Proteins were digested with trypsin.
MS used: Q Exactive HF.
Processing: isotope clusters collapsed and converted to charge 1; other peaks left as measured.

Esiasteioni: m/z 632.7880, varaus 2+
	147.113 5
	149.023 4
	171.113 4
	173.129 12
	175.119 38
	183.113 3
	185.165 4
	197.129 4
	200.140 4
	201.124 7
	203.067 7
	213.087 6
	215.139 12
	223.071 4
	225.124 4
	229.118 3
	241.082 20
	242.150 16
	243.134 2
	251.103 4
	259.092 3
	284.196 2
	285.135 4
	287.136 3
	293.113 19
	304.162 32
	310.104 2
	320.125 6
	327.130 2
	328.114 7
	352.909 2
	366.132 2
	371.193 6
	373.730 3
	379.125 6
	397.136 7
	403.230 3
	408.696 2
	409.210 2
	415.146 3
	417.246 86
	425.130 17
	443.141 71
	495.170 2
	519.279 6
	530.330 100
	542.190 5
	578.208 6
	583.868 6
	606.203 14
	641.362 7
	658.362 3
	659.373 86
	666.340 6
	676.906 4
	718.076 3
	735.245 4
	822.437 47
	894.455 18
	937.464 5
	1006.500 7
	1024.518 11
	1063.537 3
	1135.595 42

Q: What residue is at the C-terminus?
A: Residue: arginine (R).

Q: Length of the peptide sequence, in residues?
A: 10 residues.

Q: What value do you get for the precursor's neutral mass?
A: In daltons, 1263.561, from (m/z − 1.00728) × 2.

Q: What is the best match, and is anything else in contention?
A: [Gln->pyro-Glu]-QESDYEILER
Certainty: 99%

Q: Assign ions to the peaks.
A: 530.330 y4; 659.373 y5; 417.246 y3; 443.141 b4; 822.437 y6; 175.119 y1; 304.162 y2; 241.082 b2; 293.113 int(YE); 425.130 b4-H2O; 606.203 b5; 215.139 int(EI-CO); 203.067 int(SD); 641.362 y5-H2O; 328.114 b3; 213.087 a2; 519.279 int(YEIL); 578.208 a5; 937.464 y7; 225.124 int(EI-H2O); 223.071 b2-H2O; 735.245 b6; 415.146 a4; 287.136 y2-NH3; 243.134 int(EI); 495.170 int(ESDY); 366.132 int(SDY); 310.104 b3-H2O

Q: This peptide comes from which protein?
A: Isoleucine--tRNA ligase, cytoplasmic (Iars1, Q8BU30), residues 269 to 278.